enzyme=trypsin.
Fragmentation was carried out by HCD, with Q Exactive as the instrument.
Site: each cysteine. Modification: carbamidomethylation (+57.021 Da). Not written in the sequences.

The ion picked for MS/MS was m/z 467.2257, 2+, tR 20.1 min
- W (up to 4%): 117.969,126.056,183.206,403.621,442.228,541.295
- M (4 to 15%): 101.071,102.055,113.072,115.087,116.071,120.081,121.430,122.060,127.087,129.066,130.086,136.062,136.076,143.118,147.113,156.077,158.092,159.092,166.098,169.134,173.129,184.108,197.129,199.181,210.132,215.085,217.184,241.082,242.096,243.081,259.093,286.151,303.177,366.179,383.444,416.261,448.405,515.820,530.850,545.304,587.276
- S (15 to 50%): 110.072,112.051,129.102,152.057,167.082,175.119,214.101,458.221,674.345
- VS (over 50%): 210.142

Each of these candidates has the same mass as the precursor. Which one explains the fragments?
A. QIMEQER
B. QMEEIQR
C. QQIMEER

B = QMEEIQR. b and y ions matched in the spectrum: 1 for A, 5 for B and 1 for C.

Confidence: 99%
Fragment annotation: a1 (101.071); imm. E (102.055); y1-17 (158.092); y1 (175.119); b2-18 (242.096); b2-17 (243.081); y2-17 (286.151); y2 (303.177); y3 (416.261); p-18^2 (458.221); y4 (545.304); y5 (674.345)